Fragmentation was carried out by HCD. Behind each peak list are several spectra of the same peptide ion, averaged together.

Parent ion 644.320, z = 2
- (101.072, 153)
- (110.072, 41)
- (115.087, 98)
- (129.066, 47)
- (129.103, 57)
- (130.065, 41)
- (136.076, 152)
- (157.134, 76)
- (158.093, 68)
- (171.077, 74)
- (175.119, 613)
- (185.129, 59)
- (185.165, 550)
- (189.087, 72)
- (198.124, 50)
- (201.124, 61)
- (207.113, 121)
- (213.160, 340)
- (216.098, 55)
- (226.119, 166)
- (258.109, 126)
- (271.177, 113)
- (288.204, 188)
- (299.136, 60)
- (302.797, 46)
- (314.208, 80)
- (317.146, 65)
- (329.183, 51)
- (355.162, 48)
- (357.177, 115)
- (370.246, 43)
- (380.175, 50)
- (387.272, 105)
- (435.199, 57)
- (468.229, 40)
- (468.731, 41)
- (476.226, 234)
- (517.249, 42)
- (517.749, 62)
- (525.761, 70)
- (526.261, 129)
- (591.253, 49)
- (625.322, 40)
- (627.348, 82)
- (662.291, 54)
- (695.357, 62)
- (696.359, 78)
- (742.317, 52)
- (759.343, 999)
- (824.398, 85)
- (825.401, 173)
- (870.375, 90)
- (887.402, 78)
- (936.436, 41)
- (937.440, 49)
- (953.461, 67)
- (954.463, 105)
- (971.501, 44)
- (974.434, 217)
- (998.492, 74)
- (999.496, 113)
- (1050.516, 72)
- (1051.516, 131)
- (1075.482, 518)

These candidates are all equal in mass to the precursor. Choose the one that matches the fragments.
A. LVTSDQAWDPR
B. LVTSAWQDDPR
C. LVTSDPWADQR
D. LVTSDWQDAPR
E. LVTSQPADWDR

LVTSQPADWDR, choice E.

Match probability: 99%
Explained peaks: y1 +R at 175.119, y3 +WD at 476.226, y4 +D at 591.253, y5 +A at 662.291, y6 +P at 759.343, y6++ at 380.175, y7 +Q at 887.402, y8 +S at 974.434, y9 +T at 1075.482, b2 +LV at 213.160, b3 +T at 314.208, b9 at 998.492, y1-NH3 at 158.093, y6-NH3 at 742.317, y7-NH3 at 870.375, y7-H2O++ at 435.199, a2 at 185.165, internal TS-H2O at 171.077, internal TS at 189.087, internal QP-CO at 198.124, internal VT at 201.124, internal SQ at 216.098, internal QP at 226.119, internal TSQ-H2O at 299.136, internal TSQ at 317.146, immonium Q at 101.072